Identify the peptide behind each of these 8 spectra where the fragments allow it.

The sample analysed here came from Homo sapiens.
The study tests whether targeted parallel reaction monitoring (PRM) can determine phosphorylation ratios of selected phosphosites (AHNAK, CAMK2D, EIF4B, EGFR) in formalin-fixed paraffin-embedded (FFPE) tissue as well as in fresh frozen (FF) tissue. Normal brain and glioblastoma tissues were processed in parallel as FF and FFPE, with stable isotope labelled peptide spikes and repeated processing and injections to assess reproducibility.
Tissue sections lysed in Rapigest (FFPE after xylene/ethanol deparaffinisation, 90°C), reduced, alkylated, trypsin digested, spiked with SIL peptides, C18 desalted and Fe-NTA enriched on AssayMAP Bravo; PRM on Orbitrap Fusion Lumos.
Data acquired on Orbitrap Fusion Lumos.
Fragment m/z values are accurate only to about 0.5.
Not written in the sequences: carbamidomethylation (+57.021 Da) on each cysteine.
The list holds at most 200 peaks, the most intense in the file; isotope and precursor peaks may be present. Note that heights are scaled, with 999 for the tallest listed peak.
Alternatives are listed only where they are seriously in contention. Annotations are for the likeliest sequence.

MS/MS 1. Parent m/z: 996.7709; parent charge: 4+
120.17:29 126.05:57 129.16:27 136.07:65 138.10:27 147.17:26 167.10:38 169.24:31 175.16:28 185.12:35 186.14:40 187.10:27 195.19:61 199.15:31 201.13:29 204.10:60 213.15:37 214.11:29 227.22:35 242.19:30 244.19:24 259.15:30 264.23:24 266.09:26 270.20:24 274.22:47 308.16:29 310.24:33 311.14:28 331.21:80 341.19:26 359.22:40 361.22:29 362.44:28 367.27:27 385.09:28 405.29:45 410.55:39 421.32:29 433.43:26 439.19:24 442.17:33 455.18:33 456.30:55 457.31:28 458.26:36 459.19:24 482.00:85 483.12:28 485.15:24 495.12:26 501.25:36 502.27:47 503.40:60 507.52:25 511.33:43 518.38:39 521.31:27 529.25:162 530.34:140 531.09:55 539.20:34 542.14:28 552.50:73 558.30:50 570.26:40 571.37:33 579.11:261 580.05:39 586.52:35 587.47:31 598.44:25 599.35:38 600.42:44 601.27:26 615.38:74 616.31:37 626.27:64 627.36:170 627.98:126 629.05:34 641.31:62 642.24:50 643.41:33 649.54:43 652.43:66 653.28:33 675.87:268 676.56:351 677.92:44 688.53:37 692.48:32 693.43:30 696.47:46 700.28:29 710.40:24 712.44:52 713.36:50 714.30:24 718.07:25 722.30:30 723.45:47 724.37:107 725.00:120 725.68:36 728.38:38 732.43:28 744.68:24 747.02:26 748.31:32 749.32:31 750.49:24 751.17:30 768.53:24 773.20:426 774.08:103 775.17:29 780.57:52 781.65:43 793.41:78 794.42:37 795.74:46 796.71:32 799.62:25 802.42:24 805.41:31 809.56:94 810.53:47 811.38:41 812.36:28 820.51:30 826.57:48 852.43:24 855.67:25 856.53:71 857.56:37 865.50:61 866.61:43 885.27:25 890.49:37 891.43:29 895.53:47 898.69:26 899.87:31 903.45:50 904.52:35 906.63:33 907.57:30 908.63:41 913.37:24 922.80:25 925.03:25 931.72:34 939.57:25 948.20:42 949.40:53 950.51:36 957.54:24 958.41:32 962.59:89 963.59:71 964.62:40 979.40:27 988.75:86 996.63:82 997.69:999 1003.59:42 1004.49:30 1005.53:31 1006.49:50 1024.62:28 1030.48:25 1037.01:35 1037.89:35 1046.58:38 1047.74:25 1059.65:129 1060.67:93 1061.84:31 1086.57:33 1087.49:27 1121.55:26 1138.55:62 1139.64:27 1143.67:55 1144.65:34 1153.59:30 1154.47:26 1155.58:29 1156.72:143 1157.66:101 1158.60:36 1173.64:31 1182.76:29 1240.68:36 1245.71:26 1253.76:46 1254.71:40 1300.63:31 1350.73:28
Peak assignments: none
Suggested sequence: none found

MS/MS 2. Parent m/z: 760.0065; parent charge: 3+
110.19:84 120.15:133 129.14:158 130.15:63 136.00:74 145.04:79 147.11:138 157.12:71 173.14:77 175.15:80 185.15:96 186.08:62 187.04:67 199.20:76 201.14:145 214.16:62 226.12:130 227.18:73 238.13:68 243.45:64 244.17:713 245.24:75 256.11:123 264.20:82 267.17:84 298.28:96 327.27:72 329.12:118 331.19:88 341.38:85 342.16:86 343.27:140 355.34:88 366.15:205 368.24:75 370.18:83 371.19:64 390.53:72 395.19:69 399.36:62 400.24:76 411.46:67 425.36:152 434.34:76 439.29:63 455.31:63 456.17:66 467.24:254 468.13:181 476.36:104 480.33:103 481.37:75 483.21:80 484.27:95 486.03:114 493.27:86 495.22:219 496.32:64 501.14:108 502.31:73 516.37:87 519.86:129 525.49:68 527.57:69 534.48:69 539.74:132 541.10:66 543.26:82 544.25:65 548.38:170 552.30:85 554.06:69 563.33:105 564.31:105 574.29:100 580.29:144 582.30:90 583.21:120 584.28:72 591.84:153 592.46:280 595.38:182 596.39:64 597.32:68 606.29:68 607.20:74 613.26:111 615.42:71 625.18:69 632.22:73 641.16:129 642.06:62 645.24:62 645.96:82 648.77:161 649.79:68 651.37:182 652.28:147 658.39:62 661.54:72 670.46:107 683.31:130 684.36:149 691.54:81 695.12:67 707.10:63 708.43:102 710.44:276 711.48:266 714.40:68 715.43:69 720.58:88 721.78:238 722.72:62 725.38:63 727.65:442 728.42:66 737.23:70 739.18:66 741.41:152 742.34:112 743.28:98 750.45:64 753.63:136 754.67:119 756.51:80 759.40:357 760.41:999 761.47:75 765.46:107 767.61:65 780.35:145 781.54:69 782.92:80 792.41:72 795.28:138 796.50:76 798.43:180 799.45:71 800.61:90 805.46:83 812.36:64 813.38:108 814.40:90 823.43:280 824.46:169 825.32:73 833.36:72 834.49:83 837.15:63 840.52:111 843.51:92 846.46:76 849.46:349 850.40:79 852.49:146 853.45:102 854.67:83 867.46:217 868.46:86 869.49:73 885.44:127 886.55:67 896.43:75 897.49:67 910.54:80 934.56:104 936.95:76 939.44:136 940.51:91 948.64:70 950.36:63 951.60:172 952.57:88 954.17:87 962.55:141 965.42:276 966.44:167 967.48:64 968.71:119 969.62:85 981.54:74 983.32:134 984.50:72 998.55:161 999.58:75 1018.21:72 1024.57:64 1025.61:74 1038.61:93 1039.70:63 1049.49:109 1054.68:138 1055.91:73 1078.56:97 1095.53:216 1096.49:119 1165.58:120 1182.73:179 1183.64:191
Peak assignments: 147.11 = y1 +K | 244.17 = y2 +P | 343.27 = y3 +V | 480.33 = y4 +H | 595.38 = y5 +D | 710.44 = y6 +D | 823.43 = y7 +I | 951.60 = y8 +Q | 1038.61 = y9 +S | 1095.53 = y10 +G | 548.38 = y10²⁺ | 591.84 = y11²⁺ +S | 765.46 = y14²⁺ +FSL | 1025.61 = y18²⁺ | 721.78 = y19³⁺ +L | 495.22 = b4 | 582.30 = b5 +S | 896.43 = b7 +S(+79.97)F | 983.32 = b8 +S | 592.46 = b10²⁺ +LS | 885.44 = b8-H3PO4 | 965.42 = b8-H2O | 201.14 = a2 | 467.24 = a4 | 727.65 = p-H3PO4³⁺ | 110.19 = imm H | 120.15 = imm F | 496.32 = b4 M+1 | 596.39 = y5 M+1 | 824.46 = y7 M+1 | 886.55 = b8-H3PO4 M+1 | 952.57 = y8 M+1 | 966.44 = b8-H2O M+1 | 984.50 = b8 M+1 | 1039.70 = y9 M+1
Suggested sequence: DLHESS(+79.97)FSLSGSQIDDHVPK (65%); else DLHES(+79.97)SFSLSGSQIDDHVPK (20%); else DLHESSFS(+79.97)LSGSQIDDHVPK (10%)
The site of the modification is ambiguous.
Taxon: Homo sapiens

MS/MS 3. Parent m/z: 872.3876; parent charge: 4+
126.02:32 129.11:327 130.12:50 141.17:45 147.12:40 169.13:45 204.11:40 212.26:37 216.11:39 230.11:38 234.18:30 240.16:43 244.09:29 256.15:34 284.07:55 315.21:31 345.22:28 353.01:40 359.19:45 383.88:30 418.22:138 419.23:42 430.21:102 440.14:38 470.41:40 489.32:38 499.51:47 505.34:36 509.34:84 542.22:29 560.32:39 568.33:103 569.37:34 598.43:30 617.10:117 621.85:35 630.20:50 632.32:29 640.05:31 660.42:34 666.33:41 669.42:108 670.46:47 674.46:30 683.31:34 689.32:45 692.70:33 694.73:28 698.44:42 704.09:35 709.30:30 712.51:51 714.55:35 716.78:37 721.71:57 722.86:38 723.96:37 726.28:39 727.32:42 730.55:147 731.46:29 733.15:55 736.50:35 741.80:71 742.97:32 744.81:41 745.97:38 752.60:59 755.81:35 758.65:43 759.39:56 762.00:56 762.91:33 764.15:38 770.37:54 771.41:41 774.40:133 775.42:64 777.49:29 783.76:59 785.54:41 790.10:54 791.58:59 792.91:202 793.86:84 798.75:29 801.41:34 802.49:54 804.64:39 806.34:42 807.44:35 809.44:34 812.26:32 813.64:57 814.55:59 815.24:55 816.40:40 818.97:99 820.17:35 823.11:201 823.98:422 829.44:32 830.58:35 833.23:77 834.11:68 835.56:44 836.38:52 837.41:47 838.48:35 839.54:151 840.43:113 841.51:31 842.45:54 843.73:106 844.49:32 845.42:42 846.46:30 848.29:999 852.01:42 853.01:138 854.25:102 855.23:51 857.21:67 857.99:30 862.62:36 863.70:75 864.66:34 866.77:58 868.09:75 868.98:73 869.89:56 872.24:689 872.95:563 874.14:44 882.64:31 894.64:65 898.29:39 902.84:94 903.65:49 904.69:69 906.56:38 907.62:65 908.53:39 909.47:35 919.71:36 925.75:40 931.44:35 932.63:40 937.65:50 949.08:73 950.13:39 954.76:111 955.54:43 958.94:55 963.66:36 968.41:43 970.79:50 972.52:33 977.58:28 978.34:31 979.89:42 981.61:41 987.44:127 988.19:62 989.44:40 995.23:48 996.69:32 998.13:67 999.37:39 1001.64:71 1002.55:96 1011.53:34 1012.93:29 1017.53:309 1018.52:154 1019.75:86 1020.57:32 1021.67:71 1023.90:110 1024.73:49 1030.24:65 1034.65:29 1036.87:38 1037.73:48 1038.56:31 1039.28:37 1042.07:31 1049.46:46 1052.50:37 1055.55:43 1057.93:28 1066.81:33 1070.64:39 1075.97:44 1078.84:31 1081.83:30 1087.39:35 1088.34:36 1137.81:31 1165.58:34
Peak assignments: 147.12 = y1 +K | 234.18 = y2 +S | 418.22 = y4 +PS | 489.32 = y5 +A | 560.32 = y6 +A | 689.32 = y7 +E | 1017.53 = y11 | 617.10 = y13²⁺ +SK | 359.19 = b3 +KTE | 430.21 = b4 +A | 669.42 = b7 +PAA | 1165.58 = b12 | 129.11 = y1-H2O | 792.91 = y17-H3PO4²⁺ | 509.34 = b5-H2O or y11²⁺ | 823.98 = b25-H3PO4³⁺ or b24³⁺ | 902.84 = b18²⁺ or b19-H3PO4²⁺ | 1023.90 = b31³⁺ or b32-H3PO4³⁺ | 848.29 = p-H3PO4⁴⁺ | 419.23 = y4 M+1 | 670.46 = b7 M+1
Suggested sequence: KTEAPAAPAAQETKS(+79.97)DGAPAS(+79.97)DSKPGSSEAAPSSK (35%); else KTEAPAAPAAQETKS(+79.97)DGAPASDS(+79.97)KPGSSEAAPSSK (25%); else KTEAPAAPAAQET(+79.97)KSDGAPAS(+79.97)DSKPGSSEAAPSSK (15%); else KTEAPAAPAAQET(+79.97)KSDGAPASDS(+79.97)KPGSSEAAPSSK (10%)
The site of the modification is ambiguous.
Taxon: Homo sapiens

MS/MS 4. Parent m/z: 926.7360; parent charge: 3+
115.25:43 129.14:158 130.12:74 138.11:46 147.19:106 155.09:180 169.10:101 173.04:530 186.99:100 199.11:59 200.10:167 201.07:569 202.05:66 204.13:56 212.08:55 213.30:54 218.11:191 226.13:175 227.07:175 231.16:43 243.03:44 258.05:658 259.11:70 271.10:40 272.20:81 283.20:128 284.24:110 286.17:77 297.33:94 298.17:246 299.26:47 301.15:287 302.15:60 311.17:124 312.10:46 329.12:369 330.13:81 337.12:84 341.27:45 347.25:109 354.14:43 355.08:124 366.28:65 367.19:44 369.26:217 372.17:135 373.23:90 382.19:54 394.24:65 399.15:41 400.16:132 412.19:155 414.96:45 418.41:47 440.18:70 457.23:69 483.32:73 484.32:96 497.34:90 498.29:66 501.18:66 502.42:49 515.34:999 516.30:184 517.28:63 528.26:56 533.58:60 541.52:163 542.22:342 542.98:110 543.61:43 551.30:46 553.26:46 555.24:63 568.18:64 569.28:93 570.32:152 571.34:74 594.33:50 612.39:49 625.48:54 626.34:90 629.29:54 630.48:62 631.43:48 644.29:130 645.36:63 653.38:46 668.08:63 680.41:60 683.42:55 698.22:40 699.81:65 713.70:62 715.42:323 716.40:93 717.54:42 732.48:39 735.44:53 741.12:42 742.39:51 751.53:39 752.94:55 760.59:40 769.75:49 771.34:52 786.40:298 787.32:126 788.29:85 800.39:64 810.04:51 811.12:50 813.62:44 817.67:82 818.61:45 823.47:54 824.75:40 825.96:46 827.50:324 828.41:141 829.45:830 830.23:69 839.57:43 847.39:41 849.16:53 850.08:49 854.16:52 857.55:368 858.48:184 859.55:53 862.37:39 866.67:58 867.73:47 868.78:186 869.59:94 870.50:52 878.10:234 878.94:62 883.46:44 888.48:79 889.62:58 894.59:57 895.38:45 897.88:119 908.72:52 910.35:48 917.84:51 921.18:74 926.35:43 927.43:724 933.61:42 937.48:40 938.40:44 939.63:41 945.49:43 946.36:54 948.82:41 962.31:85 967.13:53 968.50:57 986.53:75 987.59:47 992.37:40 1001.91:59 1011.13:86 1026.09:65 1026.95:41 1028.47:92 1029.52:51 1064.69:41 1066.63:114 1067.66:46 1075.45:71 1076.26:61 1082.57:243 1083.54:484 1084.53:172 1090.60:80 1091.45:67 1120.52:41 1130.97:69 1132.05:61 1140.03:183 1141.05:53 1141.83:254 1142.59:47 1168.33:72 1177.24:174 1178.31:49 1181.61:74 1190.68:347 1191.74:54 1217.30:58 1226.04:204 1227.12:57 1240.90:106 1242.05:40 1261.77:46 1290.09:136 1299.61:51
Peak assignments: 147.19 = y1 +K | 218.11 = y2 +A | 347.25 = y3 +E | 515.34 = y5 +PA | 644.29 = y6 +E | 715.42 = y7 +A | 786.40 = y8 +A | 857.55 = y9 +A | 1082.57 = y11 +PQ | 201.07 = b2 +AE | 258.05 = b3 +G | 329.12 = b4 +A | 400.16 = b5 +A | 501.18 = b6 +T | 129.14 = y1-H2O | 200.10 = y2-H2O | 626.34 = y6-H2O | 311.17 = b4-H2O | 382.19 = b5-H2O | 1028.47 = b11-H2O | 735.44 = b15-H3PO4²⁺ | 1083.54 = b22-H3PO4²⁺ | 173.04 = a2 | 301.15 = a4 | 372.17 = a5 | 516.30 = y5 M+1 | 645.36 = y6 M+1 | 716.40 = y7 M+1 | 787.32 = y8 M+1 | 858.48 = y9 M+1 | 1029.52 = b11-H2O M+1
Suggested sequence: AEGAATEEEGTPKES(+79.97)EPQAAAEPAEAK (55%); else AEGAATEEEGT(+79.97)PKESEPQAAAEPAEAK (40%)
The site of the modification is ambiguous.
Taxon: Homo sapiens

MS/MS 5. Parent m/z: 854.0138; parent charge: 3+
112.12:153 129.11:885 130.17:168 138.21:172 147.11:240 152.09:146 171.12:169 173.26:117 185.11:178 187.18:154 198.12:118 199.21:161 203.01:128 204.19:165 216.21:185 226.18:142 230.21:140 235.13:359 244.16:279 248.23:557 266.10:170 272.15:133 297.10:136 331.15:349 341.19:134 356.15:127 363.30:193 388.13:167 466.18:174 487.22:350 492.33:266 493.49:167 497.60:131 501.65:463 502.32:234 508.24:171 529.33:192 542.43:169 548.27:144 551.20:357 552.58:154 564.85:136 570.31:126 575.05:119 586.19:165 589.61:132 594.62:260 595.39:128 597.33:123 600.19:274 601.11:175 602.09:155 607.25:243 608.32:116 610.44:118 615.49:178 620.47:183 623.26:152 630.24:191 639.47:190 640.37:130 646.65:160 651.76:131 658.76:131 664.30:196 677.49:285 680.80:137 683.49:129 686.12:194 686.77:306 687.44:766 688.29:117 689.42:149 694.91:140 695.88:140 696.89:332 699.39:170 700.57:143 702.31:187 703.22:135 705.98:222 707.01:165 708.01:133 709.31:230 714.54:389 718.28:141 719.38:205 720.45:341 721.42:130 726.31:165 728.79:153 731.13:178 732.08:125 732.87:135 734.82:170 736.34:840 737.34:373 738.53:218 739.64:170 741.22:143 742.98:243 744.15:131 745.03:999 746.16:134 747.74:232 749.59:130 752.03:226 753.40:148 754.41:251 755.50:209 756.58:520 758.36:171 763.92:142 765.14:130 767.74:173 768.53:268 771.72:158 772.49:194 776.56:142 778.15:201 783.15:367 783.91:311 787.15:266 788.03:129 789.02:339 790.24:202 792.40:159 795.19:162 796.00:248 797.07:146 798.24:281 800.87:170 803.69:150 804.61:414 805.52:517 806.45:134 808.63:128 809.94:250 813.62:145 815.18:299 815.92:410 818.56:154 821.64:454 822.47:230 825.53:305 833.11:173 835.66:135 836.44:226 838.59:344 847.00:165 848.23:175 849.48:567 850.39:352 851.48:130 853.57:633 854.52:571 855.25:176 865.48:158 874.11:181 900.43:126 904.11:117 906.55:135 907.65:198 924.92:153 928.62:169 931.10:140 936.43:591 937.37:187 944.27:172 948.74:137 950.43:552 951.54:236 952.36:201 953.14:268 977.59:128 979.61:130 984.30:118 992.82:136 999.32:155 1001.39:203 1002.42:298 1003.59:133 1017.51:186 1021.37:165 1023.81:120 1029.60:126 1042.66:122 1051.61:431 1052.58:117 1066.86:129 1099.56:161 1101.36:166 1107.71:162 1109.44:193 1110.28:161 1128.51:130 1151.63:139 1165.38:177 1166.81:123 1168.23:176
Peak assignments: 147.11 = y1 +K | 248.23 = y2 +T | 363.30 = y3 +D | 492.33 = y4 +E | 607.25 = y5 +D | 736.34 = y6 +E | 849.48 = y7 +I | 950.43 = y8 +T | 1051.61 = y9 +T | 677.49 = y12²⁺ +STN | 825.53 = y14²⁺ +S(+79.97)E | 216.21 = b2 +KS | 331.15 = b3 +D | 388.13 = b4 +G | 487.22 = b5 +V | 615.49 = b6 +K | 977.59 = b17²⁺ | 1099.56 = b19²⁺ +DE | 129.11 = y1-H2O | 821.64 = p-H3PO4³⁺ | 608.32 = y5 M+1 | 737.34 = y6 M+1 | 850.39 = y7 M+1 | 951.54 = y8 M+1 | 1052.58 = y9 M+1
Suggested sequence: KSDGVKES(+79.97)S(+79.97)ESTNTTIEDEDTK (30%); else KSDGVKES(+79.97)SES(+79.97)TNTTIEDEDTK (25%); else KSDGVKESS(+79.97)ES(+79.97)TNTTIEDEDTK (20%); else KSDGVKES(+79.97)SEST(+79.97)NTTIEDEDTK (10%)
The site of the modification is ambiguous.
Taxon: Homo sapiens

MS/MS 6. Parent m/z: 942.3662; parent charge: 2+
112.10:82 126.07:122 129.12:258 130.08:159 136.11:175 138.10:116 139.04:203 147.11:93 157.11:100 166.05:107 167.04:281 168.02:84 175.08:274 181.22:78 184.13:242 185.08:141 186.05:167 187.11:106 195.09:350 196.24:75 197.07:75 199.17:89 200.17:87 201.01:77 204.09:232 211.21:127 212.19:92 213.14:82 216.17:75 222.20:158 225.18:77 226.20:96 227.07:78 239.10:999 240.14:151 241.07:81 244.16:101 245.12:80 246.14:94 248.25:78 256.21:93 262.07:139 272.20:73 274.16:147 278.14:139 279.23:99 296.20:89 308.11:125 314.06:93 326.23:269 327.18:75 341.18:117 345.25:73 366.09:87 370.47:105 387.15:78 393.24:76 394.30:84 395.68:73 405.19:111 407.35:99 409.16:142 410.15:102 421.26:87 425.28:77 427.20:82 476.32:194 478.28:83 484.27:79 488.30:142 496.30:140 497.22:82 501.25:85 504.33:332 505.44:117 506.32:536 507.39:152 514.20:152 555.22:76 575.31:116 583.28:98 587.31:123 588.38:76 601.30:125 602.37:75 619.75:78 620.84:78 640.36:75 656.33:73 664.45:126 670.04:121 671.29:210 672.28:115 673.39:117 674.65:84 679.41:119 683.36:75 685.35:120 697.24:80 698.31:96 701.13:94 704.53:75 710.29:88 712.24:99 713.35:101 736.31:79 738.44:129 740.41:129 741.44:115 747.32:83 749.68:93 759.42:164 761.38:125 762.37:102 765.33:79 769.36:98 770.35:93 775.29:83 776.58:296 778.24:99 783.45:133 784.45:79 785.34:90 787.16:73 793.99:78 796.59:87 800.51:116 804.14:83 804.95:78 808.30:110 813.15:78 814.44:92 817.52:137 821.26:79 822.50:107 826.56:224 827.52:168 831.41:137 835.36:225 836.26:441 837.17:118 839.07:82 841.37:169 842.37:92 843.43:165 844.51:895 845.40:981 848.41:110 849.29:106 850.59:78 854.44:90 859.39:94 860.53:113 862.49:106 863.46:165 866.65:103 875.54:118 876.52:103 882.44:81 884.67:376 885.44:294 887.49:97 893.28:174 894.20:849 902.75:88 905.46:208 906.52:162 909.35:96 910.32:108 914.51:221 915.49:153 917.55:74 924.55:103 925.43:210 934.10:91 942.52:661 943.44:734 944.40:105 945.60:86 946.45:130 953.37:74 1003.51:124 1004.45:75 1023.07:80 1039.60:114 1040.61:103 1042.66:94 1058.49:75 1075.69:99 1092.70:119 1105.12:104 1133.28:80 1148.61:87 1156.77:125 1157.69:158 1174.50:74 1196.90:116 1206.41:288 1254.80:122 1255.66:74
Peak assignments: 175.08 = y1 +R | 262.07 = y2 +S | 506.32 = y4 +PF | 673.39 = y5 +S(+79.97) | 859.39 = y7 +GE | 946.45 = y8 +S | 1003.51 = y9 +G | 239.10 = b2 +TH | 326.23 = b3 +S | 427.20 = b4 +T | 514.20 = b5 +S | 601.30 = b6 +S | 575.31 = y5-H3PO4 | 656.33 = y5-NH3 | 704.53 = y6-H3PO4 | 761.38 = y7-H3PO4 | 848.41 = y8-H3PO4 | 905.46 = y9-H3PO4 | 308.11 = b3-H2O | 496.30 = b5-H2O | 583.28 = b6-H2O | 783.45 = b8-H3PO4 | 211.21 = a2 | 409.16 = y3 or b4-H2O | 507.39 = y4 M+1 | 1004.45 = y9 M+1
Suggested sequence: THSTSSS(+79.97)LGSGES(+79.97)PFSR (50%); else THSTSS(+79.97)SLGSGES(+79.97)PFSR (30%); else THSTS(+79.97)SSLGSGES(+79.97)PFSR (5%)
The site of the modification is ambiguous.
Taxon: Homo sapiens

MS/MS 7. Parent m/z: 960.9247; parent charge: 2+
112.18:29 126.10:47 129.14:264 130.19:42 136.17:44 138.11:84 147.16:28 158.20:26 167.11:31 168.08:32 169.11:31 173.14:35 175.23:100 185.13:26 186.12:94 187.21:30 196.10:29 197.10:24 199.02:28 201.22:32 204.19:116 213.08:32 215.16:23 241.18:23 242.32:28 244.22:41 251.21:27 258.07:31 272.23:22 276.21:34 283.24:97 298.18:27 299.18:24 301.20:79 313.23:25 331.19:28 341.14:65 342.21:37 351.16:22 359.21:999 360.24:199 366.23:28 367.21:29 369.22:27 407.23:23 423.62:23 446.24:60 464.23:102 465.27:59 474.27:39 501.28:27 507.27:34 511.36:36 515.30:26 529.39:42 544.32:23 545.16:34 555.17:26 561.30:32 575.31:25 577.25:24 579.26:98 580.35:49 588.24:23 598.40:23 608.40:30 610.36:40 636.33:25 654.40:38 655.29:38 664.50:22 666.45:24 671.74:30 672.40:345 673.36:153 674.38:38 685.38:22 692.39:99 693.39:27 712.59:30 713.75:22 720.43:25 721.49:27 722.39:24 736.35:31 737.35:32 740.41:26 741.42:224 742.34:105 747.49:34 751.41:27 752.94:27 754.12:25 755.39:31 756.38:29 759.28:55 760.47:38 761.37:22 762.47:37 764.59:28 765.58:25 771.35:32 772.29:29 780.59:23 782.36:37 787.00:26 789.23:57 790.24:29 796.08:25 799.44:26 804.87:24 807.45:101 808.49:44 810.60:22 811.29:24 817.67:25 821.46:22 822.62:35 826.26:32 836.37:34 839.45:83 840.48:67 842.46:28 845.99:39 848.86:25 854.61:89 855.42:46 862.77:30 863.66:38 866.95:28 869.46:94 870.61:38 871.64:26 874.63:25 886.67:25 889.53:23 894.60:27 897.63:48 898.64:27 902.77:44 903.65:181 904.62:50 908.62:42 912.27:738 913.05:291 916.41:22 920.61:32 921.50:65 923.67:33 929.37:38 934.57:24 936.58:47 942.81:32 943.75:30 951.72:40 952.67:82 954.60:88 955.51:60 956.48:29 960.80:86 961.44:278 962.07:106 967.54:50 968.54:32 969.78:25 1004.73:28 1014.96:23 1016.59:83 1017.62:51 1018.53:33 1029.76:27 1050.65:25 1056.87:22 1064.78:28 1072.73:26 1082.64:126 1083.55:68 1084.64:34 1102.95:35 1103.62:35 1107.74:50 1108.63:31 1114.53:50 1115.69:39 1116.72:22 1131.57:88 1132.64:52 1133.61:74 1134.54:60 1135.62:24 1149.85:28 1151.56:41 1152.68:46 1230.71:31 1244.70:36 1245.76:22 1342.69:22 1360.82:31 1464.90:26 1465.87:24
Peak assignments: 175.23 = y1 +R | 359.21 = y3 +PS | 474.27 = y4 +D | 575.31 = y5 +T | 672.40 = y6 +P | 839.45 = y7 +S(+79.97) | 967.54 = y8 +K | 1114.53 = y9 +F | 1342.69 = y11 +LD | 903.65 = y15²⁺ | 173.14 = b2 +DG | 301.20 = b3 +K | 464.23 = b4 +Y | 579.26 = b5 +D | 692.39 = b6 +L | 807.45 = b7 +D | 954.60 = b8 +F | 1082.64 = b9 +K | 158.20 = y1-NH3 | 244.22 = y2-H2O | 654.40 = y6-H2O | 741.42 = y7-H3PO4 | 869.46 = y8-H3PO4 | 1016.59 = y9-H3PO4 | 1131.57 = y10-H3PO4 | 1244.70 = y11-H3PO4 | 854.61 = y15-H3PO4²⁺ | 283.24 = b3-H2O | 446.24 = b4-H2O | 561.30 = b5-H2O | 1151.56 = b10-H3PO4 | 912.27 = p-H3PO4²⁺ | 136.17 = imm Y | 360.24 = y3 M+1 | 580.35 = b5 M+1 | 673.36 = y6 M+1 | 693.39 = b6 M+1 | 742.34 = y7-H3PO4 M+1 | 808.49 = b7 M+1 | 870.61 = y8-H3PO4 M+1 | 955.51 = b8 M+1 | 968.54 = y8 M+1 | 1017.62 = y9-H3PO4 M+1 | 1083.55 = b9 M+1 | 1115.69 = y9 M+1 | 1132.64 = y10-H3PO4 M+1 | 1245.76 = y11-H3PO4 M+1
Suggested sequence: DGKYDLDFKS(+79.97)PTDPSR (98%)
Mass error: +2.4 ppm | Taxon: Homo sapiens

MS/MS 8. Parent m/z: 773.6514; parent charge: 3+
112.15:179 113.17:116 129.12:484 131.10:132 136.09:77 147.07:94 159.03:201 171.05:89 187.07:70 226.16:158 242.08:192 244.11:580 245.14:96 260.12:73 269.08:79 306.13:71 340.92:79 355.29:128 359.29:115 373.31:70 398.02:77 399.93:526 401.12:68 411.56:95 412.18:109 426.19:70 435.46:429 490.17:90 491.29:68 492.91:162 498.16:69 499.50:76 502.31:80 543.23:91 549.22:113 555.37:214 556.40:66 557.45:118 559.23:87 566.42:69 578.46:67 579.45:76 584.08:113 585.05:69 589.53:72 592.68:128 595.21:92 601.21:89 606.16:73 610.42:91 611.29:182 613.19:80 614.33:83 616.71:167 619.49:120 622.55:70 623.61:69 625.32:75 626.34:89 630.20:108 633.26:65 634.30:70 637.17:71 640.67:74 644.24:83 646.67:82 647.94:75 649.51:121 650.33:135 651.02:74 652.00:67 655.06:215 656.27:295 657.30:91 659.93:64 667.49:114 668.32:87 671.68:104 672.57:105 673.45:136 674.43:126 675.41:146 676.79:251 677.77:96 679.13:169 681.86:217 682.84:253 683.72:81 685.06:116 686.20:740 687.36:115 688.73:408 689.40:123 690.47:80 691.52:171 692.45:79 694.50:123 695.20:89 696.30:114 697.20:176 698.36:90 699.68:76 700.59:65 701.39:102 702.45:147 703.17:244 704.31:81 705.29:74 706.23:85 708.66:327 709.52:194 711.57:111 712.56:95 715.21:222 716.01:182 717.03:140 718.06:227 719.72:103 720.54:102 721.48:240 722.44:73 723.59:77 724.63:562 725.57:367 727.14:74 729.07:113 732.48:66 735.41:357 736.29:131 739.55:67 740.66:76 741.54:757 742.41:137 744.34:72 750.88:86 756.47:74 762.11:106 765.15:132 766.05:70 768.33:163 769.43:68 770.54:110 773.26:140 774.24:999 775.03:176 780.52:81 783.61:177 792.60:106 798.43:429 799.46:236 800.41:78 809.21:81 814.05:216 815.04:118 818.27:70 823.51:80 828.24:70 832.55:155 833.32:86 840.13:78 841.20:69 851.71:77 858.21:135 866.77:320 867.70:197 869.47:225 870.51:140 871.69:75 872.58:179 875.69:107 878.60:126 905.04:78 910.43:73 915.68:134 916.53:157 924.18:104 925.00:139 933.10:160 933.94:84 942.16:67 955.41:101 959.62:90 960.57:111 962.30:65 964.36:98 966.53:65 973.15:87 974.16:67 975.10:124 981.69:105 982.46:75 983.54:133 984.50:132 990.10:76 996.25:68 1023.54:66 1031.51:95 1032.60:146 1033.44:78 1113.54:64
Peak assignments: 147.07 = y1 +K | 244.11 = y2 +P | 373.31 = y3 +E | 502.31 = y4 +E | 630.20 = y5 +K | 701.39 = y6 +A | 798.43 = y7 +P | 399.93 = y7²⁺ | 869.47 = y8 +A | 435.46 = y8²⁺ | 1113.54 = y10 +ED | 557.45 = y10²⁺ | 832.55 = y15²⁺ | 973.15 = y17²⁺ +NS(+79.97) | 159.03 = b2 +AS | 260.12 = b3 +T | 656.27 = b6 +DNS(+79.97) | 129.12 = y1-H2O | 676.79 = b13-H3PO4²⁺ | 657.30 = b6 M+1 | 799.46 = y7 M+1 | 870.51 = y8 M+1
Suggested sequence: ASTDNS(+79.97)PSS(+79.97)KAEDAPAKEEPK (65%); else ASTDNS(+79.97)PS(+79.97)SKAEDAPAKEEPK (15%); else ASTDNSPS(+79.97)S(+79.97)KAEDAPAKEEPK (5%)
The site of the modification is ambiguous.
Taxon: Homo sapiens